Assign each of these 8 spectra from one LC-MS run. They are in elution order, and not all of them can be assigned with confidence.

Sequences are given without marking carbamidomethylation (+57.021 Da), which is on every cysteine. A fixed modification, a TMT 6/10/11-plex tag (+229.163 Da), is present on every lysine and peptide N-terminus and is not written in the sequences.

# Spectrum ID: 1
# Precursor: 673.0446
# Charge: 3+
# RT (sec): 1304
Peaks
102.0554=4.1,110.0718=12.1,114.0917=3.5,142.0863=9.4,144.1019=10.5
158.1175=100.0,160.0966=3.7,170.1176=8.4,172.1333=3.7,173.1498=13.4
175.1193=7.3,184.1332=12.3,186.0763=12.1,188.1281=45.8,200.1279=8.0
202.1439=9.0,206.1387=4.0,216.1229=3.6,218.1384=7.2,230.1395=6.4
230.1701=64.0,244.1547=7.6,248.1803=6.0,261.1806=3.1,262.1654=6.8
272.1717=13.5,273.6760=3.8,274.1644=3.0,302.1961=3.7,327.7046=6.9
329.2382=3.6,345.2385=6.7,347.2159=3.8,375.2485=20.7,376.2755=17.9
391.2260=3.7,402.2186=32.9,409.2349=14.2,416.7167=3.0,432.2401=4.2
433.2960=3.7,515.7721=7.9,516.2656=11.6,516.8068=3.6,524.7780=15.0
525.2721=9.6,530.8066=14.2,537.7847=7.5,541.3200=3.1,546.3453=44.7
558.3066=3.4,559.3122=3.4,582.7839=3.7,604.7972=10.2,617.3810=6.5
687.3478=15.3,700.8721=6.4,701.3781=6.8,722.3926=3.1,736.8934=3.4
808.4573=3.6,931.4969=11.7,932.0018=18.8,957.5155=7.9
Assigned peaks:
376.2755  y1
433.2960  y2
546.3453  y3
273.6760  y3++
617.3810  y4
808.4573  y12++
402.2186  b2
558.3066  b4
687.3478  b5
700.8721  b10++
102.0554  imm E
230.1701  intact tag
701.3781  b10++ isotope
Possible sequences:
* GDVGEKGP(+15.99)EGAP(+15.99)GK - 0.30
* anything else - 0.70
Precursor neutral mass: 2016.112 Da

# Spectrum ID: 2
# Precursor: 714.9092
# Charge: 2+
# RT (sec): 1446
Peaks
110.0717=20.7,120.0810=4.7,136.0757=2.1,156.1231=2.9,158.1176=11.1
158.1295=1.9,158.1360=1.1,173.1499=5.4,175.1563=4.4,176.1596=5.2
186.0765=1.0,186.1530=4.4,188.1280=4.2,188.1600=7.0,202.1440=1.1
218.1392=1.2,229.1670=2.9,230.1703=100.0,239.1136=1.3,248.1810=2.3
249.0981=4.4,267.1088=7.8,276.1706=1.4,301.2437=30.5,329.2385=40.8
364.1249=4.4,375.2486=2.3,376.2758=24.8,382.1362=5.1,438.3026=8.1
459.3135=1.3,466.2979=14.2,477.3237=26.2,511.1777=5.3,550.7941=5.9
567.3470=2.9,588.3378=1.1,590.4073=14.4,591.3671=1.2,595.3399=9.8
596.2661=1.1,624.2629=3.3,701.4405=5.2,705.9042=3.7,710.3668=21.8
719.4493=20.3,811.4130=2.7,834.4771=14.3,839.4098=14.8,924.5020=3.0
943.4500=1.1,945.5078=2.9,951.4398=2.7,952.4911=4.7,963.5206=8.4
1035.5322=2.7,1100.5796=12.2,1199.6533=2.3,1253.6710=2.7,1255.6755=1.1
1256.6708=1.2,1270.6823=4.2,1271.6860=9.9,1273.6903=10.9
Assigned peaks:
376.2758  y1
477.3237  y2
590.4073  y3
719.4493  y4
834.4771  y5
963.5206  y6
1100.5796  y7
550.7941  y7++
329.2385  b1
466.2979  b2
595.3399  b3
710.3668  b4
839.4098  b5
952.4911  b6
459.3135  y2-H2O
701.4405  y4-H2O
945.5078  y6-H2O
1035.5322  b7-H2O
301.2437  a1
438.3026  a2
567.3470  a3
811.4130  a5
924.5020  a6
705.9042  prec-H2O++
239.1136  int HE-CO
249.0981  int HE-H2O
267.1088  int HE
364.1249  int HEN(+0.98)-H2O
382.1362  int HEN(+0.98)
511.1777  int HEN(+0.98)E
110.0717  imm H
230.1703  intact tag
Possible sequences:
* VHEN(+0.98)EITK - 0.99
Mass error: +0.9 ppm
Matched intensity: 80%
Protein match: Decorin (Dcn, P28654)
Precursor neutral mass: 1427.804 Da

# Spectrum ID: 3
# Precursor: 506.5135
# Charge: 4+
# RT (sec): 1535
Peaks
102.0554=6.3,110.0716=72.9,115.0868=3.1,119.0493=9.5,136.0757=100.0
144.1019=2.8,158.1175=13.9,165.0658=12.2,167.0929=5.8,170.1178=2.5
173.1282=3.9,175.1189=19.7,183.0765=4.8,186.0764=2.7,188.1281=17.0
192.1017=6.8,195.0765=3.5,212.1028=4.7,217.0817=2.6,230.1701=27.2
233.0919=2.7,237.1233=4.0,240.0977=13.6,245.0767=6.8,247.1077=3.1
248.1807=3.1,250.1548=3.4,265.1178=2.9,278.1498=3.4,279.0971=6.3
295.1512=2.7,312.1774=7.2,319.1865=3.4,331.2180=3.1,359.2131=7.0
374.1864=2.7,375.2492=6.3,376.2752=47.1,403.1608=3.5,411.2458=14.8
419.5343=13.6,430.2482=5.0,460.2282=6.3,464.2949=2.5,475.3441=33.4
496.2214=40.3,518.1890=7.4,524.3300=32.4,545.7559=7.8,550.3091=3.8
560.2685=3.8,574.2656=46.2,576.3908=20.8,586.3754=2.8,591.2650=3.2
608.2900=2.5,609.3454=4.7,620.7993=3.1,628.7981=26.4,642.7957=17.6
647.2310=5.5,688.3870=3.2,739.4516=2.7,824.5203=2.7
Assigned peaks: none made
Possible sequences: unassigned
Precursor neutral mass: 2022.025 Da

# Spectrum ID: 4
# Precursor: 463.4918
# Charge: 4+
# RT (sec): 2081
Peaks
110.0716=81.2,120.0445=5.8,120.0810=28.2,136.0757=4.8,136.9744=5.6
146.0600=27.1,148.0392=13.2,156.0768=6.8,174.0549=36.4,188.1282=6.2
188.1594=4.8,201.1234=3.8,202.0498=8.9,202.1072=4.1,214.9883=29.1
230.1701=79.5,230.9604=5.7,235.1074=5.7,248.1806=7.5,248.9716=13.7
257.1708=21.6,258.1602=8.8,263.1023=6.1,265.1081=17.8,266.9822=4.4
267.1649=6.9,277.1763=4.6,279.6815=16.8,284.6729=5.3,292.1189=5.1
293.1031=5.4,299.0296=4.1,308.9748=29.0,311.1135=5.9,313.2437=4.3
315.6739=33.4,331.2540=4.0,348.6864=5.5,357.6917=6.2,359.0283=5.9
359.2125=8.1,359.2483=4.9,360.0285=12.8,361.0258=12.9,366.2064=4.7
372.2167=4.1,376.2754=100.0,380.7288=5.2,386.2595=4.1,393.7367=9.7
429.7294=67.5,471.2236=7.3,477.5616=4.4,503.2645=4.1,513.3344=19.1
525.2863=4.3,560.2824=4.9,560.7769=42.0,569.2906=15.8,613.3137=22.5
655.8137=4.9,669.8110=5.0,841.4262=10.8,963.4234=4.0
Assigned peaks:
376.2754  y1
513.3344  y2
257.1708  y2++
366.2064  y3++
359.2125  b1
258.1602  b2++
315.6739  b3++
372.2167  b4++
429.7294  b5++
503.2645  b6++
560.7769  b7++
669.8110  b8++
359.2483  y1-NH3
357.6917  y3-NH3++
613.3137  b3-NH3
841.4262  b5-NH3
235.1074  int DF-CO
263.1023  int DF
110.0716  imm H
120.0810  imm F
230.1701  intact tag
Possible sequences:
* ERDLDFDW(+31.99)HK - 0.90
Mass error: +0.9 ppm
Matched intensity: 59%
Protein match: Dystonin (Dst, Q91ZU6)
Precursor neutral mass: 1849.938 Da

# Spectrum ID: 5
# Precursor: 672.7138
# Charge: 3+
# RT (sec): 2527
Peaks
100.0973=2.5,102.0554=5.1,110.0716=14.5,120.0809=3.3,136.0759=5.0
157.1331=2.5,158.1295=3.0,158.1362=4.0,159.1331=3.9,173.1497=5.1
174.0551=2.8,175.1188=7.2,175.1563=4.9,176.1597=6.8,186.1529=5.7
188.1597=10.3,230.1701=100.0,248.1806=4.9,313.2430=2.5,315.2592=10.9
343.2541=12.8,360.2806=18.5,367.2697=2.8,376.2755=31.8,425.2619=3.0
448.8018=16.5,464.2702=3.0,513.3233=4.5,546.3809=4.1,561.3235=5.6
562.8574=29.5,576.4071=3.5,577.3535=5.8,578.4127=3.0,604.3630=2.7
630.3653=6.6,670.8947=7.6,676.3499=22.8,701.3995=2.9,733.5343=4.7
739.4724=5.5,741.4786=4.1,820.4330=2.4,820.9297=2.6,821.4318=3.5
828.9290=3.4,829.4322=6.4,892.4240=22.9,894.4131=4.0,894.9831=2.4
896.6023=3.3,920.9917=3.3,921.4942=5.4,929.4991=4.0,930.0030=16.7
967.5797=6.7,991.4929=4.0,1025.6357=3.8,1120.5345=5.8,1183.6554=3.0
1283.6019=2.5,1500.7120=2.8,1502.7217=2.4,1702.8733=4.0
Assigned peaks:
376.2755  y1
733.5343  y2
367.2697  y2++
896.6023  y3
448.8018  y3++
1025.6357  y4
513.3233  y4++
562.8574  y5++
670.8947  y7++
343.2541  b1
561.3235  b2
676.3499  b3
892.4240  b5
991.4929  b6
1120.5345  b7
1283.6019  b8
820.9297  b9++
828.9290  y9-NH3++
315.2592  a1
102.0554  imm E
136.0759  imm Y
230.1701  intact tag
821.4318  b9++ isotope
829.4322  y9-NH3++ isotope
Possible sequences:
* LW(+31.99)DTDVEYKK - 0.90
Mass error: +0.6 ppm
Matched intensity: 61%
Protein match: Transducin beta-like protein 2 (Tbl2, Q9R099)
Precursor neutral mass: 2015.120 Da

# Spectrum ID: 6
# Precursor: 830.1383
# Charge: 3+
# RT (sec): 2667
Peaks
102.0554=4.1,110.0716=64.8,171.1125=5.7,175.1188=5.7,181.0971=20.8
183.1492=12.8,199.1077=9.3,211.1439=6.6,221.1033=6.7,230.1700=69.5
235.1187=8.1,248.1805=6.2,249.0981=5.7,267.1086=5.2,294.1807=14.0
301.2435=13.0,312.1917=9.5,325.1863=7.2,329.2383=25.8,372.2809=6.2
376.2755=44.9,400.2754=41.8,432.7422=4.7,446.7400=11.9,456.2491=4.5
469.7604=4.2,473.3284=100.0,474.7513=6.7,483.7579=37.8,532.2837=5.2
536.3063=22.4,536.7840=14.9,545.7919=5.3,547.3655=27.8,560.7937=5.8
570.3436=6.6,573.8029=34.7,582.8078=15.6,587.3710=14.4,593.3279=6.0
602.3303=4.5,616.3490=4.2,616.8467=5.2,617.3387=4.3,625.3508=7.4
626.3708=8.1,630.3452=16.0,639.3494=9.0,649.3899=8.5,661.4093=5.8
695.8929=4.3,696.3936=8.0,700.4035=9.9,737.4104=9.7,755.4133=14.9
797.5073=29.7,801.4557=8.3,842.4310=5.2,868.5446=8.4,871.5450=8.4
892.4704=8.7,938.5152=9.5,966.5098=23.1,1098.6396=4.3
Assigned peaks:
376.2755  y1
473.3284  y2
587.3710  y3
797.5073  y5
868.5446  y6
1098.6396  y8
329.2383  b1
400.2754  b2
570.3436  y3-NH3
301.2435  a1
372.2809  a2
183.1492  int PL-CO
211.1439  int PL
235.1187  int HP
325.1863  int PLN
102.0554  imm E
110.0716  imm H
230.1700  intact tag
Possible sequences:
* VAPE(+14.02)E(+14.02)HPM(+15.99)LLTEAPLNPK - 0.35
* anything else - 0.65
Precursor neutral mass: 2487.393 Da

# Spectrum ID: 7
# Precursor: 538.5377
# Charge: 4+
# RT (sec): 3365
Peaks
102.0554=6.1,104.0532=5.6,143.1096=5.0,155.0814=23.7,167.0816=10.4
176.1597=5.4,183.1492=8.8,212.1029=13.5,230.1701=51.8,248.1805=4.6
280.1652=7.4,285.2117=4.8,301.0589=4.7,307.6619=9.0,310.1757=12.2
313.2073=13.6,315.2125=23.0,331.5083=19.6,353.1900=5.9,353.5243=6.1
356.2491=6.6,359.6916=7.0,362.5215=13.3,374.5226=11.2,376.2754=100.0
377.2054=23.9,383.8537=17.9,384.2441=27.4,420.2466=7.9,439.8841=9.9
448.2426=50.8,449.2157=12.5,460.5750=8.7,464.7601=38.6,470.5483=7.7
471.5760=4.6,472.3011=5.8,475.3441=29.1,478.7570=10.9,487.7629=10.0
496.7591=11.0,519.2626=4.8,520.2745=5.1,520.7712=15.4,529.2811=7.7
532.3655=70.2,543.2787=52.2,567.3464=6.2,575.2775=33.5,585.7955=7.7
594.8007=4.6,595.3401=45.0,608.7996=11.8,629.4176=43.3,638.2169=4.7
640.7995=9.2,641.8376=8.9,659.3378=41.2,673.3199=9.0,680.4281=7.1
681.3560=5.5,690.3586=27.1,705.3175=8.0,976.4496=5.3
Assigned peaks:
376.2754  y1
475.3441  y2
532.3655  y3
629.4176  y4
315.2125  y4++
641.8376  y9++
690.3586  y10++
377.2054  b1
448.2426  b2
659.3378  b4
681.3560  y10-H2O++
384.2441  b2-CH4SO
595.3401  b4-CH4SO
420.2466  a2
155.0814  int PG
212.1029  int PN
638.2169  int PLE(+37.95)ME
102.0554  imm E
104.0532  imm M
230.1701  intact tag
Possible sequences:
* M(+15.99)APNIPLEMELPGVK and a calcium ion in place of two protons (+37.947 Da), position not fixed by the fragments - 0.90
Protein match: PDZ and LIM domain protein 3 (Pdlim3, A0A1B0GSX6)
Precursor neutral mass: 2150.122 Da

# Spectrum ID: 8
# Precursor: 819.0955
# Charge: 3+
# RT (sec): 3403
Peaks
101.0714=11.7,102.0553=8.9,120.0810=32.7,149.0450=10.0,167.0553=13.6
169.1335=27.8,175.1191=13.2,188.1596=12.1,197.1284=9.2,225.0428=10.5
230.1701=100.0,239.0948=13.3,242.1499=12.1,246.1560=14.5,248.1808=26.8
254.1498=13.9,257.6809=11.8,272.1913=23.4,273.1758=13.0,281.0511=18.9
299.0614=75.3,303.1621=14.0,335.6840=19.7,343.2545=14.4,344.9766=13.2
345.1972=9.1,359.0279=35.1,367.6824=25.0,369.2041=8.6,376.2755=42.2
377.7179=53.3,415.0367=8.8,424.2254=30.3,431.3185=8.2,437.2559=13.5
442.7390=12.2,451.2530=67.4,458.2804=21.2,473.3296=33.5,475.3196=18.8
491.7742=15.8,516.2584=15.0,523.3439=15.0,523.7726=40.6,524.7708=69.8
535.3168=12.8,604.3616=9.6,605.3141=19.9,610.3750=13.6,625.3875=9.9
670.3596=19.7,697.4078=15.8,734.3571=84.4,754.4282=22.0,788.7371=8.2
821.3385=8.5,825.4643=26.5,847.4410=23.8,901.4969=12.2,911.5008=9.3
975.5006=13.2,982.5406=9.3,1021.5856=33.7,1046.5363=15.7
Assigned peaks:
376.2755  y1
523.3439  y2
343.2545  b1
458.2804  b2
605.3141  b3
734.3571  b4
847.4410  b5
670.3596  b4-CH4SO
101.0714  imm Q
102.0553  imm E
120.0810  imm F
230.1701  intact tag
Possible sequences:
* LDM(+15.99)ELRNVQDNLEDFK with an M+2 precursor - 0.35
* LDM(+15.99)ELRN(+0.98)VQDNLEDFK with an M+1 precursor - 0.10
* LDM(+15.99)ELRNVQDN(+0.98)LEDFK with an M+1 precursor - 0.10
* anything else - 0.45
Precursor neutral mass: 2454.265 Da (M+2 peak)

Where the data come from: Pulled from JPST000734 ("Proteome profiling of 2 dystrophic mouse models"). Organism of origin: Mus musculus. Experimental condition: strain: C57BL/6 background; material: tibialis anterior muscle; health: mixed: healthy and Duchenne muscular dystrophy models; multiplexed genotypes: wild type, mdx, mdx52 (3 mice each); fraction: IEF fraction 59. Digestion protease: trypsin. Precursors were fragmented using HCD; instrument: Q Exactive.